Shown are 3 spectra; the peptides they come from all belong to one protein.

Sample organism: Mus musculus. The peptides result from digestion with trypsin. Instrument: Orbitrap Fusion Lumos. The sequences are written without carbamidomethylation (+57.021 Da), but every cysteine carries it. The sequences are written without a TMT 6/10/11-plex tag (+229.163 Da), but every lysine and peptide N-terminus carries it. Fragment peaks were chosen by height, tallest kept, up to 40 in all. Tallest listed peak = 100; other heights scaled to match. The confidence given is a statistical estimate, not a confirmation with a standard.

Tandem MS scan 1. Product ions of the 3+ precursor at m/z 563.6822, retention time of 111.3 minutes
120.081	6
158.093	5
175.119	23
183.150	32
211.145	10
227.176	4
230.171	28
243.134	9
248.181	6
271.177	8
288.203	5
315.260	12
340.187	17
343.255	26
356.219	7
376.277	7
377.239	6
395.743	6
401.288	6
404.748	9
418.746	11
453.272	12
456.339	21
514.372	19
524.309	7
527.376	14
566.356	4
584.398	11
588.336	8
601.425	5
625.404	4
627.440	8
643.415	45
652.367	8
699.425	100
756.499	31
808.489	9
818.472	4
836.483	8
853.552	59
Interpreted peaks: 158.093: y_1-NH3 | 175.119: y_1 | 183.150: internal PI-CO | 211.145: internal PI | 227.176: internal LL | 230.171: whole tag | 243.134: internal IE | 271.177: y_2-NH3 | 288.203: y_2 | 315.260: a_1 | 340.187: internal PIE | 343.255: b_1 | 356.219: internal IEL | 401.288: y_3 | 418.746: b_6²⁺ | 453.272: internal PIEL | 456.339: b_2 | 514.372: y_4 | 527.376: b_3 | 566.356: internal PIELL | 584.398: b_4 | 588.336: b_9²⁺ | 625.404: y_5-H2O | 643.415: y_5 | 699.425: b_5 | 756.499: y_6 | 808.489: a_6 | 818.472: b_6-H2O | 836.483: b_6 | 853.552: y_7
First choice: LLAGDHPIELLLR [secure]

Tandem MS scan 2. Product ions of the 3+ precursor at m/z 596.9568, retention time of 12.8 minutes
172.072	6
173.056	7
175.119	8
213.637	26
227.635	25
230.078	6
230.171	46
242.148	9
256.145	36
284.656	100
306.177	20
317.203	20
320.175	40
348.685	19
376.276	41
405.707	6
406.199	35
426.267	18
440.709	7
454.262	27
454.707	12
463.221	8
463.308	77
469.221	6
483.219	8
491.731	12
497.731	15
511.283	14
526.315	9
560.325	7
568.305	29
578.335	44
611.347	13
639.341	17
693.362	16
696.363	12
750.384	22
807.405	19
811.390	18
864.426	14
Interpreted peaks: 172.072: internal NG | 173.056: internal GD | 227.635: b_2²⁺ | 230.078: internal DN | 230.171: whole tag | 256.145: b_3²⁺ | 284.656: b_4²⁺ | 317.203: b_1 | 320.175: b_5²⁺ | 348.685: b_6²⁺ | 376.276: y_1 | 406.199: b_7²⁺ | 426.267: a_2 | 454.262: b_2 | 454.707: b_8-NH3²⁺ | 463.221: b_8²⁺ | 463.308: y_2 | 483.219: b_9-NH3²⁺ | 491.731: b_9²⁺ | 511.283: b_3 | 560.325: y_3-H2O | 568.305: b_4 | 578.335: y_3 | 611.347: a_5 | 639.341: b_5 | 693.362: y_4 | 696.363: b_6 | 750.384: y_5 | 807.405: y_6 | 811.390: b_7 | 864.426: y_7
First choice: SHGGAGDNGGGDDSK [secure]

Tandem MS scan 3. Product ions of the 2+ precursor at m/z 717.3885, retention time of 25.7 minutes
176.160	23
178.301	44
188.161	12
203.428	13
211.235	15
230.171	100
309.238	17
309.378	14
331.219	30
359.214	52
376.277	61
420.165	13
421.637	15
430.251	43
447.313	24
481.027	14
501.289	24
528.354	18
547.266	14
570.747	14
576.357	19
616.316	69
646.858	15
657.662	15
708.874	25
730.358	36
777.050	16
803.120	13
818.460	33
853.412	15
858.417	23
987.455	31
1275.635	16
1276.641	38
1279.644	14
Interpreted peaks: 230.171: whole tag | 331.219: a_1 | 359.214: b_1 | 376.277: y_1 | 430.251: b_2 | 447.313: y_2 | 501.289: b_3 | 576.357: y_3 | 616.316: b_4 | 708.874: p-NH3²⁺ | 730.358: b_5 | 818.460: y_5 | 858.417: b_6 | 987.455: b_7
First choice: EAADNQEAK [secure]

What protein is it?
SPARC-like protein 1 (Sparcl1, P70663).

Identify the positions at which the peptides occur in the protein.
SHGGAGDNGGGDDSK (328-342), EAADNQEAK (387-395), LLAGDHPIELLLR (553-565).

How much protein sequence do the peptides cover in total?
37 of 650 amino acid residues (6%).